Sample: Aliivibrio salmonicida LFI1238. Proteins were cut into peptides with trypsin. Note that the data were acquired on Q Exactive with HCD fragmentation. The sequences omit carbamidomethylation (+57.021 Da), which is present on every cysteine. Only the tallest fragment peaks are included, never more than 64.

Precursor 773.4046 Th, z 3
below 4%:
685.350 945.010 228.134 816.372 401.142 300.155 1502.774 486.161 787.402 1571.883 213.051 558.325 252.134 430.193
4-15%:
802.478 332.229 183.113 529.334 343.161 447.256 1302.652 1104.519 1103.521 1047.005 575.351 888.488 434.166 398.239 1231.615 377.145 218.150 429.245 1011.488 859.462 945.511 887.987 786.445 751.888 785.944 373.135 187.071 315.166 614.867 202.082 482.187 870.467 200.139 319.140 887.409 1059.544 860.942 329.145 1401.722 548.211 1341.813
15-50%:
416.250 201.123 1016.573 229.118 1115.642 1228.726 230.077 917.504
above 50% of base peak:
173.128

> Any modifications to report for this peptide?
Modifications to report: none.

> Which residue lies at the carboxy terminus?
Lysine [K].

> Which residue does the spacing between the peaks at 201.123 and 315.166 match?
They sit 114.043 apart, and that matches asparagine (N) (residue mass 114.043).

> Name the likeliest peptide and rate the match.
SLNDNGFNDILVVDNLKDGKK (firm)

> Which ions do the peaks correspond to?
173.128: a2
183.113: b2-H2O
200.139: LN-CO internal
201.123: b2
202.082: ND-CO internal
228.134: LN internal
230.077: ND internal
315.166: b3
319.140: NGF internal
329.145: VDN internal
332.229: y3
343.161: LND internal
377.145: FND internal
401.142: NDNG internal
429.245: y4-H2O
430.193: b4
434.166: DNGF internal
447.256: y4
558.325: y10²⁺
575.351: y5
614.867: y11²⁺
785.944: y14²⁺
786.445: y14²⁺ isotope
802.478: y7
887.987: y16²⁺
888.488: y16²⁺ isotope
917.504: y8
945.010: y17²⁺
945.511: y17²⁺ isotope
1016.573: y9
1059.544: y19²⁺
1115.642: y10
1228.726: y11
1341.813: y12
Likely also present: LDAGEDFATVAKEDSQDIPTAK [z=3] - y2 218.150, b2 229.118, b3 300.155, y4 416.250, y5 529.334, y10 1103.521, y11 1231.615, y12 1302.652, y13 1401.722, y14 1502.774